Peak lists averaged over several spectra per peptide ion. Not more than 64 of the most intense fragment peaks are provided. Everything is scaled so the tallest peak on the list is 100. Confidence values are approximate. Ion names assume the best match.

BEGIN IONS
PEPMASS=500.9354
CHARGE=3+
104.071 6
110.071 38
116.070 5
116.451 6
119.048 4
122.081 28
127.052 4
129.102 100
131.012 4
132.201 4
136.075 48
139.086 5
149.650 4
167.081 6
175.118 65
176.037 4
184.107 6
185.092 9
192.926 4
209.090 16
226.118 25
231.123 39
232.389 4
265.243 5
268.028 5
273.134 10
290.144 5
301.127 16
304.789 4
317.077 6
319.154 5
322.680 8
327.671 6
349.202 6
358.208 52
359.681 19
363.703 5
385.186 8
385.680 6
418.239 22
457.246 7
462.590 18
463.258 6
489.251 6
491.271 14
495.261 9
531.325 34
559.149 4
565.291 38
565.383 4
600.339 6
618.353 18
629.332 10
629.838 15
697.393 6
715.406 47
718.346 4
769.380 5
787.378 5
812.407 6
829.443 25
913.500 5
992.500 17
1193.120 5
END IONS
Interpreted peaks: 175.12: y1; 358.21: y6++; 136.08: imm. Y; 715.41: y6; 110.07: imm. H; 565.29: y9++; 531.33: y4; 226.12: b2-H2O; 829.44: y7; 418.24: y3; 618.35: y5; 462.59: y11+++; 992.50: y8; 301.13: internal HY; 629.84: y10++ isotope; 491.27: b4-H2O; 273.13: internal HY-CO; 629.33: y10++; 185.09: internal PS; 495.26: prec-NH3+++; 385.19: b6-NH3++; 167.08: internal PS-H2O; 697.39: y6-H2O; 349.20: y6-H2O++; 327.67: b5-H2O++; 600.34: y5-H2O; 290.14: y2
Suggested sequence: DKKHYNPSLKDR, secure
Mods: none
Formula: C65H105N21O20
Explained intensity: 61%
Backbone bonds with an ion: 11 of 11

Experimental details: Dissociation method: HCD.